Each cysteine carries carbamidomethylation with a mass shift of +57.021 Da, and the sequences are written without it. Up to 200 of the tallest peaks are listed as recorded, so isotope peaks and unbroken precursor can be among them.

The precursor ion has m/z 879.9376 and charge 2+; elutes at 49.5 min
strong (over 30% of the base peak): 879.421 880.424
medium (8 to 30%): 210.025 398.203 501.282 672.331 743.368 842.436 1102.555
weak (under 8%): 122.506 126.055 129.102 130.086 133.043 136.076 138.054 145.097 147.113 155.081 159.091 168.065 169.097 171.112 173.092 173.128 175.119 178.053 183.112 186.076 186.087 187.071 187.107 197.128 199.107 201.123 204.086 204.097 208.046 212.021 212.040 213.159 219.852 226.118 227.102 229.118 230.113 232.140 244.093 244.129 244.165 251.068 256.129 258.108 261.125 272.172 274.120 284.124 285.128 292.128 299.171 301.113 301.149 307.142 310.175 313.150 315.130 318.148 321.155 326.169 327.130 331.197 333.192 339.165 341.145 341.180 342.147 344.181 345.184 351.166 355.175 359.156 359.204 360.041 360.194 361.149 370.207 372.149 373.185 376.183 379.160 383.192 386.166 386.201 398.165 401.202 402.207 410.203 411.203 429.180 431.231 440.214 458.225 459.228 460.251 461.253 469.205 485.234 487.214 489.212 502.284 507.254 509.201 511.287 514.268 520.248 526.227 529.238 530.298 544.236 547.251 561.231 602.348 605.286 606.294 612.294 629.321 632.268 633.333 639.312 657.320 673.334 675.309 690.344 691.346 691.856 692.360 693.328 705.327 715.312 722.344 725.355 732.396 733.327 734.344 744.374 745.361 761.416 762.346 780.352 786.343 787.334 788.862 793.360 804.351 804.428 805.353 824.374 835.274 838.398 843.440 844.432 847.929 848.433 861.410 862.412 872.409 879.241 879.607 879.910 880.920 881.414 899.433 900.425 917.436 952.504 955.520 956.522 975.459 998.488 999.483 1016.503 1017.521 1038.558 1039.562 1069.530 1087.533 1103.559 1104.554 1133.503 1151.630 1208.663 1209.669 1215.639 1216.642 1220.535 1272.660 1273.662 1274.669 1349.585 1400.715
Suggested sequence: TAADQGIM(ox)IVAPDTSPR
Reliability: 99%
Theoretical neutral mass: 1757.8618 Da; Precursor mass error: -0.7 ppm; Share of listed intensity explained: 38%; Bond coverage: 14 of 16; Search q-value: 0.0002; Observed mass: 1757.861 Da
Explained peaks:
y7	743.368
y6	672.331
y8	842.436
y10	1102.555
y9	955.520
y4	460.251
y10-CH4SO	1038.558
y12	1272.660
y8 isotope	843.440
y6 isotope	673.334
y7 isotope	744.374
y10 isotope	1103.559
y12-CH4SO	1208.663
b2	173.092
y1	175.119
y10-CH4SO isotope	1039.562
b4-H2O	341.145
y9 isotope	956.522
b6-H2O	526.227
b4	359.156
y2	272.172
y12 isotope	1273.662
b7-H2O	639.312
b7	657.320
b3	244.129
y11	1215.639
y12-CH4SO isotope	1209.669
a2	145.097
b9	917.436
b6	544.236
int(QGI)	299.171
b5	487.214
y3	359.204
int(ADQ)	315.130
b5-H2O	469.205
b8-H2O	786.343
int(DQ)	244.093
b8	804.351
int(GIM(ox))	318.148
int(APD)	284.124
b9-H2O	899.433
y11 isotope	1216.642
y12 2nd isotope	1274.669
b3-H2O	226.118
b8-NH3	787.334
a7	629.321
int(AP)	169.097
y10 2nd isotope	1104.554
int(AD)	187.071
y4 isotope	461.253
int(ADQG)	372.149
b2-H2O	155.081
b8 isotope	805.353
b10-NH3	999.483
int(IM(ox))	261.125
int(GI)	171.112
int(DQG)	301.113
b10-H2O	998.488
int(AAD)	258.108
int(IV)	213.159
b4-H2O isotope	342.147
int(M(ox)IV)	360.194
b11-H2O	1069.530
int(QG)	186.087
y13	1400.715
y7-H2O	725.355
int(APD) isotope	285.128
int(GIM(ox)I)	431.231
int(VAPD)	383.192
b10	1016.503
int(AADQ)	386.166
b10-CH4SO	952.504

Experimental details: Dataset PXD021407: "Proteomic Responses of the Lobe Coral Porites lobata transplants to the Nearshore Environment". Organism: Porites lobata. The sample: material: coral fragment; extract: host S9 post-mitochondrial protein fraction, tryptic digest. Protein cleavage by trypsin. Acquisition: HCD on Q Exactive.